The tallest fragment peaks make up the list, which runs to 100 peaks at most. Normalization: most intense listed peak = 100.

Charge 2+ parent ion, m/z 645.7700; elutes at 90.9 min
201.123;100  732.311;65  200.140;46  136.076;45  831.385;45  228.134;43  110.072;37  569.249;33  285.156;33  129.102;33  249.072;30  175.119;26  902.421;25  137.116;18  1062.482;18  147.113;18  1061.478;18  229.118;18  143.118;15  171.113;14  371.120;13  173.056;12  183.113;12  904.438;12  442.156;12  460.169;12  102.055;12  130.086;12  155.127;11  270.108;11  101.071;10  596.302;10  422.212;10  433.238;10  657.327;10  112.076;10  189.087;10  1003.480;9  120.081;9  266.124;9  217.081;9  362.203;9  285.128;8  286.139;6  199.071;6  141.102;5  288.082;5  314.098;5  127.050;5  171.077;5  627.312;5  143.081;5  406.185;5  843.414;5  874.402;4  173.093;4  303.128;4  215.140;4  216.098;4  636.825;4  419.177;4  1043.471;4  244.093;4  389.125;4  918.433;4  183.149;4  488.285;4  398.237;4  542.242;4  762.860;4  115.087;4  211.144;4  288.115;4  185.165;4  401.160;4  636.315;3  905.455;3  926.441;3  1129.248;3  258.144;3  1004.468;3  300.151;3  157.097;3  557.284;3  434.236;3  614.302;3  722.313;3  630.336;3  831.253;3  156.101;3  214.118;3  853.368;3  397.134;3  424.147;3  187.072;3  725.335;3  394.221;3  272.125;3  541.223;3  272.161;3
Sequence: [Carbamyl]-EDTAVYYC[Carbamidomethyl]AR
Conf.: very likely
Other candidates: -
PTMs: carbamylation on the N-terminus and carbamidomethylation on C8
Elemental formula: C54H79N15O20S
Intensity explained: 29%
Observed mass: 1289.525 Da
Order not shown by the fragments: C8-A9
Annotated peaks: 175.119 y1 +R, 406.185 y3 +C[Carbamidomethyl]A, 569.249 y4 +Y, 732.311 y5 +Y, 831.385 y6 +V, 902.421 y7 +A, 1003.480 y8 +T, 173.056 b1 +[Carbamyl]-E, 288.082 b2 +D, 389.125 b3 +T, 460.169 b4 +A, 722.313 b6 +VY, 371.120 b3-H2O, 442.156 b4-H2O, 541.223 b5-H2O, 272.161 int TAV, 102.055 immonium E, 136.076 immonium Y

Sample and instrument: Source organism: Homo sapiens. Fragmentation: HCD.